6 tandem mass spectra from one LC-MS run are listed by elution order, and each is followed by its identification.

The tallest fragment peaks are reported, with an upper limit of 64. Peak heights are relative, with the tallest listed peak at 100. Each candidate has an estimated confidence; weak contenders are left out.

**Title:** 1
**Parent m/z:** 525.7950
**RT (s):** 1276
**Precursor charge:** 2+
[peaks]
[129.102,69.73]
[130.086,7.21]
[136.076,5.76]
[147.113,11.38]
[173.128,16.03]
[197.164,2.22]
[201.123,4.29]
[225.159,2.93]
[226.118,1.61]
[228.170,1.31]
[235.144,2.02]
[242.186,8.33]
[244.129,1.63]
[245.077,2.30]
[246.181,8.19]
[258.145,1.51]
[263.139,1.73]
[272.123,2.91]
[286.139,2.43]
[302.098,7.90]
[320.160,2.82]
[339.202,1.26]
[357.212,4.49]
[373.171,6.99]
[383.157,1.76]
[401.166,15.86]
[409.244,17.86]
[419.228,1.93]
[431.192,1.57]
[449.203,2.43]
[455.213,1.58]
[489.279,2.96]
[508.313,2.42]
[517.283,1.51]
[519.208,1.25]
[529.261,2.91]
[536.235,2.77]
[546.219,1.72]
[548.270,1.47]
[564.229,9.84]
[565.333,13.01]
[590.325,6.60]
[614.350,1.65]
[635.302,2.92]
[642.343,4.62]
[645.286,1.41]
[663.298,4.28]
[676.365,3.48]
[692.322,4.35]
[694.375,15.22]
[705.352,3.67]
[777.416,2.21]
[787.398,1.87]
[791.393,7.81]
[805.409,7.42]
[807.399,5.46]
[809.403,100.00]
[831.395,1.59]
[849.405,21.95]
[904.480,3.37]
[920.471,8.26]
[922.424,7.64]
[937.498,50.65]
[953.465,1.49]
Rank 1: LKDEGVYVK
Confidence: 99%
Species: Staphylococcus aureus
Precursor neutral mass: 1049.575 Da
Order taken from the database: none
Fragment matches: 147.113 y(1), 246.181 y(2), 409.244 y(3), 508.313 y(4), 565.333 y(5), 694.375 y(6), 809.403 y(7), 937.498 y(8), 242.186 b(2), 357.212 b(3), 642.343 b(6), 805.409 b(7), 904.480 b(8), 129.102 y(1)-H2O, 130.086 y(1)-NH3, 228.170 y(2)-H2O, 676.365 y(6)-H2O, 791.393 y(7)-H2O, 920.471 y(8)-NH3, 225.159 b(2)-NH3, 339.202 b(3)-H2O, 263.139 b(5)-H2O²⁺, 787.398 b(7)-H2O, 614.350 a(6), 777.416 a(7), 517.283 prec-NH3²⁺, 244.129 internal KD, 245.077 internal DE, 286.139 internal EGV, 302.098 internal DEG, 320.160 internal GVY, 373.171 internal KDE, 401.166 internal DEGV, 419.228 internal GVYV, 449.203 internal EGVY, 136.076 imm. Y

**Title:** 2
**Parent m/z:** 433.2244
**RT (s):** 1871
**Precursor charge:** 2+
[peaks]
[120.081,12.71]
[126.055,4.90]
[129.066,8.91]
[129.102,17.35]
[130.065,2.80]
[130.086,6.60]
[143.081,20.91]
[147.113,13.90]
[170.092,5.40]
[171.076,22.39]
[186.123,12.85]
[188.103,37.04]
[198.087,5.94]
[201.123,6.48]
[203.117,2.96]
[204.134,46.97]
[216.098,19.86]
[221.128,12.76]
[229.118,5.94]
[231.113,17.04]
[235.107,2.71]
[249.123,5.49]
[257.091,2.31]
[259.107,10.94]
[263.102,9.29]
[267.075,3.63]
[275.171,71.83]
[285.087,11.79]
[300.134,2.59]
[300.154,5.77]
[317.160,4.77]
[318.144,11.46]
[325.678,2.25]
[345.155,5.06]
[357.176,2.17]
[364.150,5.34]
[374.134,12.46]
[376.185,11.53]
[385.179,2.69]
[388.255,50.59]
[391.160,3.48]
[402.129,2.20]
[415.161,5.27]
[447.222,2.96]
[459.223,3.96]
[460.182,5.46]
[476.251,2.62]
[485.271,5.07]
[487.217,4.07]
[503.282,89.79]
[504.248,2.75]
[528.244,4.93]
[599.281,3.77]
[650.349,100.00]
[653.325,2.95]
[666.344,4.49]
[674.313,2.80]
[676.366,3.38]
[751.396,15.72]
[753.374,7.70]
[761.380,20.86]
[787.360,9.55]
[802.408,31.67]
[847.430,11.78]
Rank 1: NTFDIAGK
Confidence: 99%
Species: Staphylococcus aureus
Precursor neutral mass: 864.434 Da
Order taken from the database: none
Fragment matches: 147.113 y(1), 204.134 y(2), 275.171 y(3), 388.255 y(4), 503.282 y(5), 650.349 y(6), 325.678 y(6)²⁺, 751.396 y(7), 216.098 b(2), 129.102 y(1)-H2O, 130.086 y(1)-NH3, 186.123 y(2)-H2O, 485.271 y(5)-H2O, 198.087 b(2)-H2O, 345.155 b(3)-H2O, 460.182 b(4)-H2O, 188.103 a(2), 129.066 internal AG, 201.123 internal DI-CO, 221.128 internal TF-CO, 229.118 internal DI, 231.113 internal TF-H2O, 235.107 internal FD-CO, 249.123 internal TF, 263.102 internal FD, 300.154 internal DIA, 357.176 internal DIAG, 364.150 internal TFD, 376.185 internal FDI, 447.222 internal FDIA, 120.081 imm. F

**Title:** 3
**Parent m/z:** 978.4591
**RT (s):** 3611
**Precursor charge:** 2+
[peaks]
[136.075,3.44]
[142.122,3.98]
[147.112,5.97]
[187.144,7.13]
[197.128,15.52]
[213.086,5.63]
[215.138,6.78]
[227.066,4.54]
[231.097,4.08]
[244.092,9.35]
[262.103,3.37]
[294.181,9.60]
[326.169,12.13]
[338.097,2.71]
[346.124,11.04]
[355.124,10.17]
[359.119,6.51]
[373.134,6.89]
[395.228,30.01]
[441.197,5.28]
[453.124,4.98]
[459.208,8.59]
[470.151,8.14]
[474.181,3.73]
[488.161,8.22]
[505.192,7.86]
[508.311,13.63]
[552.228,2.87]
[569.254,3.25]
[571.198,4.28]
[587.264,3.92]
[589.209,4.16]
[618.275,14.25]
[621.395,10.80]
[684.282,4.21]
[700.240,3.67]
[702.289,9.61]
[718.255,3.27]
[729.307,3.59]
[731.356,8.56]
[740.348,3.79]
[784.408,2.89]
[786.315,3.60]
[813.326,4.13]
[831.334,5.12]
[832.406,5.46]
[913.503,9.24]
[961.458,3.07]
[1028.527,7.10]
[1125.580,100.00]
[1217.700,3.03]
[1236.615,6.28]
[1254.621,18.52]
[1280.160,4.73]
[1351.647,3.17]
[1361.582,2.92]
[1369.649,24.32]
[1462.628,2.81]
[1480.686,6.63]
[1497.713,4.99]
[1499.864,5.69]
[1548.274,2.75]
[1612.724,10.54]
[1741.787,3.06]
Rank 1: LTEDQDEPDYELITFK
Confidence: 99%
Species: Staphylococcus aureus
Precursor neutral mass: 1954.904 Da
Order taken from the database: L1-T2, Y10-E11
Fragment matches: 147.112 y(1), 294.181 y(2), 395.228 y(3), 508.311 y(4), 621.395 y(5), 913.503 y(7), 1028.527 y(8), 1125.580 y(9), 1254.621 y(10), 1369.649 y(11), 1497.713 y(12), 1612.724 y(13), 1741.787 y(14), 215.138 b(2), 459.208 b(4), 587.264 b(5), 702.289 b(6), 831.334 b(7), 1236.615 y(10)-H2O, 1351.647 y(11)-H2O, 1480.686 y(12)-NH3, 740.348 y(12)-H2O²⁺, 197.128 b(2)-H2O, 326.169 b(3)-H2O, 441.197 b(4)-H2O, 569.254 b(5)-H2O, 684.282 b(6)-H2O, 813.326 b(7)-H2O, 187.144 a(2), 213.086 internal PD, 231.097 internal TE, 244.092 internal DQ, 346.124 internal TED, 355.124 internal EDQ-H2O, 359.119 internal DQD, 373.134 internal EDQ, 474.181 internal TEDQ, 488.161 internal EDQD, 505.192 internal EPDY, 618.275 internal PDYEL, 731.356 internal PDYELI, 136.075 imm. Y

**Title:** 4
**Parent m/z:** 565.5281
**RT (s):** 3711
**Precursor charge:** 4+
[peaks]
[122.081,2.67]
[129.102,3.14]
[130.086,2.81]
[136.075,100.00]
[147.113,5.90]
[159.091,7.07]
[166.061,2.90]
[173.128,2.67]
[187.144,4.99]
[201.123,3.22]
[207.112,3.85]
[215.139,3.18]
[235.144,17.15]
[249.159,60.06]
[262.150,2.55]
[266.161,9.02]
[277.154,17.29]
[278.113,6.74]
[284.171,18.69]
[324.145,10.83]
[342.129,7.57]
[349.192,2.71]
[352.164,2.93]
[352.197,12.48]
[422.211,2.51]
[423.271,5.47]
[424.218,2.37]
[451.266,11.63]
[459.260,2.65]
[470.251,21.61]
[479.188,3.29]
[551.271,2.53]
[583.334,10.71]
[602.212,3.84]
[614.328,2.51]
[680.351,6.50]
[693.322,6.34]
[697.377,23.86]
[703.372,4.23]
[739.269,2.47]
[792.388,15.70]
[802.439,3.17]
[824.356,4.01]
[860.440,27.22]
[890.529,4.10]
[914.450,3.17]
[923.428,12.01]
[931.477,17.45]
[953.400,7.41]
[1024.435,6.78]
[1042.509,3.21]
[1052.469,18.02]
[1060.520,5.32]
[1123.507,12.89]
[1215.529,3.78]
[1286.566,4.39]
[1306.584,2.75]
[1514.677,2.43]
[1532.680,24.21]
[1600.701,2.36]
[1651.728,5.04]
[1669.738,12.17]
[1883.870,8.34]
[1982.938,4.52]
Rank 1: LYVTIHPEDMEAYNIWHK
Confidence: 99%
Species: Staphylococcus aureus
Precursor neutral mass: 2258.083 Da
Order taken from the database: L1-Y2, T4-I5, P7-E8, D9-M10
Fragment matches: 147.113 y(1), 284.171 y(2), 470.251 y(3), 583.334 y(4), 697.377 y(5), 349.192 y(5)²⁺, 860.440 y(6), 931.477 y(7), 1060.520 y(8), 1306.584 y(10), 1532.680 y(12), 1669.738 y(13), 1883.870 y(15), 1982.938 y(16), 277.154 b(2), 129.102 y(1)-H2O, 130.086 y(1)-NH3, 266.161 y(2)-H2O, 680.351 y(5)-NH3, 422.211 y(6)-NH3²⁺, 914.450 y(7)-NH3, 1042.509 y(8)-H2O, 1514.677 y(12)-H2O, 1651.728 y(13)-H2O, 459.260 b(4)-H2O, 249.159 a(2), 173.128 internal VT-CO, 187.144 internal TI-CO, 201.123 internal VT, 215.139 internal TI, 278.113 internal YN, 324.145 internal WH, 342.129 internal PED, 352.197 internal TIH, 451.266 internal VTIH, 479.188 internal HPED, 551.271 internal NIWH, 602.212 internal PEDME, 136.075 imm. Y, 159.091 imm. W

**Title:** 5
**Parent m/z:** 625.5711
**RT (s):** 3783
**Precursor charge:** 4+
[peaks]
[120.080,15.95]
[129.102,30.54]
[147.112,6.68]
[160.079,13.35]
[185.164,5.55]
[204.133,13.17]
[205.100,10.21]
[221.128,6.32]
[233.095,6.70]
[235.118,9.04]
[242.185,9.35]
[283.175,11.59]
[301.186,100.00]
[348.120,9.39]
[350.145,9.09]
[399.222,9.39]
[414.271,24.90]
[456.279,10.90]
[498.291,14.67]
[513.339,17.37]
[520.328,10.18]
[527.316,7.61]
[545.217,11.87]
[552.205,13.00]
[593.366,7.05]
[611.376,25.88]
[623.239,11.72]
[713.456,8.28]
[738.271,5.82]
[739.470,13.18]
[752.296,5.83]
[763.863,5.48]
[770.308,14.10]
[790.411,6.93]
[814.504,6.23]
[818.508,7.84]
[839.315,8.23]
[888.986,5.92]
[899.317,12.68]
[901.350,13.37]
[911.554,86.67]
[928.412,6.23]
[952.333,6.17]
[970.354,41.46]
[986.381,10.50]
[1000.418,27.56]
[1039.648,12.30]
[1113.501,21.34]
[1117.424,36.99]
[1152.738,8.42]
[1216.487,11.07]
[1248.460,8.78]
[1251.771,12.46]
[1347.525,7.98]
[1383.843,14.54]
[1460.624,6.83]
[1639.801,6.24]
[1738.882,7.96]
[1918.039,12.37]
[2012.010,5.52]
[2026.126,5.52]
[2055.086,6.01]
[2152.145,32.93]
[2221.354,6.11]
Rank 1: MTDPHDSDAFMVIKPTSIVLPGK
Confidence: 99%
Precursor neutral mass: 2498.255 Da
Order taken from the database: M1-T2, D6-D8, S17-I18
Fragment matches: 147.112 y(1), 204.133 y(2), 301.186 y(3), 414.271 y(4), 513.339 y(5), 713.456 y(7), 814.504 y(8), 911.554 y(9), 456.279 y(9)²⁺, 1039.648 y(10), 520.328 y(10)²⁺, 1152.738 y(11), 1918.039 y(18), 2055.086 y(19), 2152.145 y(20), 233.095 b(2), 348.120 b(3), 899.317 b(8), 970.354 b(9), 1117.424 b(10), 1248.460 b(11), 1347.525 b(12), 1460.624 b(13), 129.102 y(1)-H2O, 283.175 y(3)-H2O, 928.412 b(17)-H2O²⁺, 205.100 a(2), 235.118 internal PH, 242.185 internal IK, 350.145 internal DPH, 399.222 internal PTSI, 498.291 internal PTSIV, 552.205 internal PHDSD, 611.376 internal PTSIVL, 623.239 internal PHDSDA, 120.080 imm. F

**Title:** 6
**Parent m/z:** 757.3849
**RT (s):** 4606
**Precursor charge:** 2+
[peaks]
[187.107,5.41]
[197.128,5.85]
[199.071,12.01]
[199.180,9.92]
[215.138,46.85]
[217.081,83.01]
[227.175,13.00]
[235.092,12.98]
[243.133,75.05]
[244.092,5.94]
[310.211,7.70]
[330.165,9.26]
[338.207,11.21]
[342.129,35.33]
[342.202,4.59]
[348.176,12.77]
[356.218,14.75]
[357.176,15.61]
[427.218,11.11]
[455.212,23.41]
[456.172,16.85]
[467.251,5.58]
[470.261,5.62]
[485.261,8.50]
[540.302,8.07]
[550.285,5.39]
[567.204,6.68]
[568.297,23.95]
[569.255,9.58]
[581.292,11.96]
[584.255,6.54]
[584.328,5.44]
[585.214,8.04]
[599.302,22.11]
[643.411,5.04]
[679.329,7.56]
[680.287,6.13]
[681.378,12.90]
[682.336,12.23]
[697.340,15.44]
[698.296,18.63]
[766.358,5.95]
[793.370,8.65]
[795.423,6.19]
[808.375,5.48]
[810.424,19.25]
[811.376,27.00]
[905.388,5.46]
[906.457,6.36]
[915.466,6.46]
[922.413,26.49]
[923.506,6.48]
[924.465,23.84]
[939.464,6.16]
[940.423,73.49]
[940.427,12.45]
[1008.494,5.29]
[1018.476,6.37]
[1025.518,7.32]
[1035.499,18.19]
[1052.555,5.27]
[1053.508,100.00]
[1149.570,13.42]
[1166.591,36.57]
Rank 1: ELIENPEDLLLES
Confidence: 98%
Species: Staphylococcus aureus
Precursor neutral mass: 1512.755 Da
Order taken from the database: E1-L2, P6-D8, E12-S13
Fragment matches: 235.092 y(2), 348.176 y(3), 915.466 y(8), 243.133 b(2), 356.218 b(3), 485.261 b(4), 599.302 b(5), 940.427 b(8), 1053.508 b(9), 1166.591 b(10), 217.081 y(2)-H2O, 330.165 y(3)-H2O, 338.207 b(3)-H2O, 467.251 b(4)-H2O, 581.292 b(5)-H2O, 679.329 b(6)-NH3, 808.375 b(7)-NH3, 922.413 b(8)-H2O, 1035.499 b(9)-H2O, 1149.570 b(10)-NH3, 215.138 a(2), 1025.518 a(9), 199.180 internal LI-CO, 227.175 internal LI, 244.092 internal EN, 342.129 internal PED, 342.202 internal DLL, 357.176 internal IEN, 455.212 internal PEDL, 456.172 internal NPED, 470.261 internal LIEN, 568.297 internal PEDLL, 681.378 internal PEDLLL

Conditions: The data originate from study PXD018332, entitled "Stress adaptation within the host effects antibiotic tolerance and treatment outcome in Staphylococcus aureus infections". In terms of species, the sample is from Staphylococcus aureus. The study asks how host-mediated stress (acidic pH, neutrophils, murine abscesses) and antibiotic treatment promote antibiotic-tolerant persisters in Staphylococcus aureus. Proteomics of insoluble protein fractions was used to link protein aggregation with dormancy and regrowth. Insoluble protein fraction digested with trypsin by microwave-assisted digestion (60°C, 30 min), dried, dissolved in 0.1% formic acid; nanoAcquity UPLC coupled to Q Exactive, HCD fragmentation. Sample conditions: extract: insoluble protein fraction, trypsin digest. Digestion: trypsin. Spectrometer: Q Exactive.